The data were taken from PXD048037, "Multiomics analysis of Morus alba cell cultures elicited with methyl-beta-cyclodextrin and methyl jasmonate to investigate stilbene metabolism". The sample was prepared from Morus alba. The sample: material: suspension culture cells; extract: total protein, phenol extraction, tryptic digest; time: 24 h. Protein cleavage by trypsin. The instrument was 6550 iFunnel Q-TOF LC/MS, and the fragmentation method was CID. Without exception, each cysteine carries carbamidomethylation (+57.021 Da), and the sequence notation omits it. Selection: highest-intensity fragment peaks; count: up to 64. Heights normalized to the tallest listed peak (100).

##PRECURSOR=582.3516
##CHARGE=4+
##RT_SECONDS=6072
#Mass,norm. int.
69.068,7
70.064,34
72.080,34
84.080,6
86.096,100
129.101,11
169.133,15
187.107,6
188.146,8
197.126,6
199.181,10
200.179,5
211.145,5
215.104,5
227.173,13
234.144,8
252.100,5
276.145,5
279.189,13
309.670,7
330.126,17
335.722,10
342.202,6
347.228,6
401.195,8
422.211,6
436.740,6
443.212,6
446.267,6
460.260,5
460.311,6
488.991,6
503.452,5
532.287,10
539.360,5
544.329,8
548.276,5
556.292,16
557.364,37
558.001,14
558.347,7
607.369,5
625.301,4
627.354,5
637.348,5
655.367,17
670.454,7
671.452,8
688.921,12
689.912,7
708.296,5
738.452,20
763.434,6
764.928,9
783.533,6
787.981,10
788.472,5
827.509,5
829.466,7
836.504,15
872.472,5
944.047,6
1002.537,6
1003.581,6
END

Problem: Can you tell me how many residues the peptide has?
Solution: Number of residues: 23.

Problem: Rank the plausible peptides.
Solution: LIDVDVPVVGGHAGITILPLLSK (prob. 0.99)

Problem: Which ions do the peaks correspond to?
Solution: 70.064 = immonium P, 72.080 = immonium V, 84.080 = immonium K-NH3, 86.096 = immonium L/I, 129.101 = y1-H2O, 169.133 = internal VP-CO, 187.107 = internal DV-CO, 197.126 = internal VP, 199.181 = a2, 211.145 = internal LP, 215.104 = internal DV, 227.173 = b2, 234.144 = y2, 279.189 = y5^2, 330.126 = internal DVD, 342.202 = b3, 347.228 = y3, 443.212 = internal IDVD, 460.311 = y4, 539.360 = y5-H2O, 556.292 = b5, 557.364 = y5, 558.001 = y17^3, 637.348 = b6-H2O, 655.367 = b6, 670.454 = y6, 688.921 = y14^2, 738.452 = y15^2, 763.434 = b16-H2O^2, 783.533 = y7, 787.981 = y16^2, 827.509 = y17-H2O^2, 836.504 = y17^2

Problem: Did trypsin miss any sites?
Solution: The peptide contains none.

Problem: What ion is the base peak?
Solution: Assignment for m/z 86.096: immonium L/I, i.e. the immonium ion of leucine or isoleucine.

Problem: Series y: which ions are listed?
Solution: y2, y3, y4, y5, y6, y7, y14, y15, y16 and y17.